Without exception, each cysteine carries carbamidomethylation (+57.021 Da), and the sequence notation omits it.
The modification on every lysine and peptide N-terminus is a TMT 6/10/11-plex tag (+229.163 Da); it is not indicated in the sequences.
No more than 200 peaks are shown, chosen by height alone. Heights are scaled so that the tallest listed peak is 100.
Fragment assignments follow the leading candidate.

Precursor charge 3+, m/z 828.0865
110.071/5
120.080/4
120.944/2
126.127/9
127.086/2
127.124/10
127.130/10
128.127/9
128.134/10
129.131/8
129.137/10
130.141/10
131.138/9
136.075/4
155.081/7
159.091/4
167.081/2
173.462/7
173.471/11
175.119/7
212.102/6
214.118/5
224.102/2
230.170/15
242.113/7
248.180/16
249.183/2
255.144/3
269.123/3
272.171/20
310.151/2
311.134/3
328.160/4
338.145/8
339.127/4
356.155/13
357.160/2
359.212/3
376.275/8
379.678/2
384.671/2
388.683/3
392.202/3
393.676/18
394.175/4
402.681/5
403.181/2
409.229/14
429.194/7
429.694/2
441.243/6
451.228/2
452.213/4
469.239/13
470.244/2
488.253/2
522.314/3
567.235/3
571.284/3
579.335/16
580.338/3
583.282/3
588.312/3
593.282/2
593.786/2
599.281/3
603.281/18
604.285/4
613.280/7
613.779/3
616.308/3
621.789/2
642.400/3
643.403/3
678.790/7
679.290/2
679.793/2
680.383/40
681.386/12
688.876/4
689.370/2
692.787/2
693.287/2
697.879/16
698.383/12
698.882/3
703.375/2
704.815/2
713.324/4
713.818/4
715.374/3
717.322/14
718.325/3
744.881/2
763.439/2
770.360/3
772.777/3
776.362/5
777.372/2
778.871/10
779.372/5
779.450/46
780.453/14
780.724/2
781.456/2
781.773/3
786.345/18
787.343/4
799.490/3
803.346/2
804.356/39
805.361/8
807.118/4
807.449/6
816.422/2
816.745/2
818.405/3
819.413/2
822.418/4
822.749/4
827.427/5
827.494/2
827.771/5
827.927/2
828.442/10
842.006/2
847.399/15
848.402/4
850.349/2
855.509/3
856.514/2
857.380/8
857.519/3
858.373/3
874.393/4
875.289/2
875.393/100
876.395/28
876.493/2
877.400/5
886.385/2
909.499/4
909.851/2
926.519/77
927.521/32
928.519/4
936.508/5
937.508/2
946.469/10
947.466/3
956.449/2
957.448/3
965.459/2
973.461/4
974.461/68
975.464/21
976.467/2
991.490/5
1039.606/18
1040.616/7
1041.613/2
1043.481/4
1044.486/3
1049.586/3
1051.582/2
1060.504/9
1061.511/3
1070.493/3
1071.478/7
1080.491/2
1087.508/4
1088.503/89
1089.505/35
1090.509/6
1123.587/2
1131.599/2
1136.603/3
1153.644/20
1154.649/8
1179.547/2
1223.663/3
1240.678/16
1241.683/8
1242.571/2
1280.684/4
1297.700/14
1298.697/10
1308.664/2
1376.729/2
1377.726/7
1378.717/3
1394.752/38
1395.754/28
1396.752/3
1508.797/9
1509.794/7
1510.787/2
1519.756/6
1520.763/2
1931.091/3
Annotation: 175.119: y1 +R | 272.171: y2 +P | 409.229: y3 +H | 522.314: y4 +I | 579.335: y5 +G | 680.383: y6 +T | 779.450: y7 +V | 926.519: y8 +F | 1039.606: y9 +L | 1153.644: y10 +N | 1240.678: y11 +S | 1297.700: y12 +G | 1394.752: y13 +P | 697.879: y13++ | 1508.797: y14 +N | 359.212: b1 +E | 488.253: b2 +E | 603.281: b3 +D | 717.322: b4 +N | 804.356: b5 +S | 875.393: b6 +A | 974.461: b7 +V | 1088.503: b8 +N | 1242.571: b10 +PG | 255.144: y2-NH3 | 392.202: y3-NH3 | 909.499: y8-NH3 | 1376.729: y13-H2O | 1377.726: y13-NH3 | 688.876: y13-H2O++ | 786.345: b5-H2O | 857.380: b6-H2O | 858.373: b6-NH3 | 956.449: b7-H2O | 1070.493: b8-H2O | 1071.478: b8-NH3 | 776.362: a5 | 847.399: a6 | 946.469: a7 | 1060.504: a8 | 822.418: precursor-NH3+++ | 127.086: internal-PG-CO | 155.081: internal-PG | 212.102: internal-NP | 214.118: internal-VN | 224.102: internal-PGS-H2O | 242.113: internal-PGS | 269.123: internal-NPG | 356.155: internal-NPGS | 469.239: internal-PGSNL | 616.308: internal-PGSNLF | 110.071: imm(H) | 120.080: imm(F) | 230.170: intact tag | 126.127: tag reporter | 127.124: tag reporter | 127.130: tag reporter | 128.127: tag reporter | 128.134: tag reporter | 129.131: tag reporter | 129.137: tag reporter | 130.141: tag reporter | 131.138: tag reporter | 357.160: internal-NPGS 13C | 470.244: internal-PGSNL 13C | 580.338: y5 13C | 604.285: b3 13C | 681.386: y6 13C | 698.383: y13++ 13C | 698.882: y13++ 13C2 | 718.325: b4 13C | 777.372: a5 13C | 780.453: y7 13C | 781.456: y7 13C2 | 787.343: b5-H2O 13C | 805.361: b5 13C | 822.749: precursor-NH3+++ 13C | 848.402: a6 13C | 876.395: b6 13C | 877.400: b6 13C2 | 927.521: y8 13C | 928.519: y8 13C2 | 947.466: a7 13C | 975.464: b7 13C | 976.467: b7 13C2 | 1040.616: y9 13C | 1041.613: y9 13C2 | 1061.511: a8 13C | 1089.505: b8 13C | 1090.509: b8 13C2 | 1154.649: y10 13C | 1241.683: y11 13C | 1298.697: y12 13C | 1395.754: y13 13C | 1396.752: y13 13C2 | 1509.794: y14 13C | 1510.787: y14 13C2
Top hit: EEDNSAVNPGSNLFVTGIHPR (99%)
Molecular formula: C104[13C]4H169N30[15N]O36; Monoisotopic mass: 2481.2451 Da; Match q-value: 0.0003; Protein match: RRM domain-containing protein (CTHT_0062190, G0SE27); Position in protein: 62-82; Taxon: Chaetomium thermophilum; Residues whose order the peaks leave open: none

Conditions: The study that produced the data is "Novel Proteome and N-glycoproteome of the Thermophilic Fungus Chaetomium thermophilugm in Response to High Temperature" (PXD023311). Organism: Thermochaetoides thermophila. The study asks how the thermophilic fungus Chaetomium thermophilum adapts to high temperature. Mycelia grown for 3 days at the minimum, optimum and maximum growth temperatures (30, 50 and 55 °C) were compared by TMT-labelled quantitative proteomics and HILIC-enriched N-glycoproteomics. Experimental condition: strain: CGMCC 3.17990; material: mycelium; medium: CCM medium; time: 3 days growth; temperature: 30, 50 and 55 °C mixed in one TMT set; fraction: 12. The peptides come from proteins digested with trypsin. The peptide ions were fragmented by HCD; the mass spectrometer was Q Exactive Plus.